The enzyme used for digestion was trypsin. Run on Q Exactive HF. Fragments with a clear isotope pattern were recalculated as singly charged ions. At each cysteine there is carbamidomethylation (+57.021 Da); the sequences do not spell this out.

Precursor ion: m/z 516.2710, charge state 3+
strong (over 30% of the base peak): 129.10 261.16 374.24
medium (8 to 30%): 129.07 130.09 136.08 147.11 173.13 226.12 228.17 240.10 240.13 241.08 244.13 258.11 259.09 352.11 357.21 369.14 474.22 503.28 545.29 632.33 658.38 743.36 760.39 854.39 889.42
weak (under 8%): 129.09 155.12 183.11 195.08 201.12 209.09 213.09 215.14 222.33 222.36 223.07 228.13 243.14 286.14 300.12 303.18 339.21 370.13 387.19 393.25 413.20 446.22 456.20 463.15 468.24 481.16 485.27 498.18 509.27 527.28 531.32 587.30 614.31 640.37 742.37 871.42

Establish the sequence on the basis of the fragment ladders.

Neutral mass 1545.791 Da (precursor m/z 516.2710, 3+).

The y series goes from the C-terminus, and its starting value is water plus a proton (19.018):
y1 147.11: +128.09 = K
y2 261.16: +114.05 = N
y3 374.24: +113.08 = L/I
y4 503.28: +129.04 = E
y5 632.33: +129.05 = E
y6 760.39: +128.06 = Q
y7 889.42: +129.03 = E
Spacing between the final y ion and MH+: 657.38 = an unresolved gap

Stepping through the b ions from the N-terminus, beginning from a proton (1.007):
b2 228.17: +227.16 = a gap, perhaps K + V
b3 357.21: +129.04 = E
b5 545.29: +188.08 = a gap, perhaps G + M, or S + T
b6 658.38: +113.09 = L/I

These singly charged ions give only part of the sequence: [gap 227.16]E[gap 188.08]LEQEELNK. Each L may be isoleucine.

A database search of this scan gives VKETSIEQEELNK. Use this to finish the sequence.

VK accounts for the 227.16 gap (calc. 227.163).
TS accounts for the 188.08 gap (calc. 188.080).
Whole peptide: calculated 1545.789 Da, measured 1545.791.

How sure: near certain
Fragment assignments: 129.10 = y1-H2O | 130.09 = y1-NH3 | 147.11 = y1 | 173.13 = internal SI-CO | 183.11 = internal SI-H2O | 201.12 = internal SI | 228.13 = internal LN | 228.17 = b2 | 240.10 = internal EQ-H2O | 241.08 = internal EE-H2O | 243.14 = y4-H2O^2 | 244.13 = y2-NH3 | 258.11 = internal EQ | 259.09 = internal EE | 261.16 = y2 | 339.21 = b3-H2O | 357.21 = b3 | 374.24 = y3 | 446.22 = internal KETS | 485.27 = y4-H2O | 503.28 = y4 | 527.28 = b5-H2O | 545.29 = b5 | 632.33 = y5 | 640.37 = b6-H2O | 658.38 = b6 | 742.37 = y6-H2O | 743.36 = y6-NH3 | 760.39 = y6 | 871.42 = y7-H2O | 889.42 = y7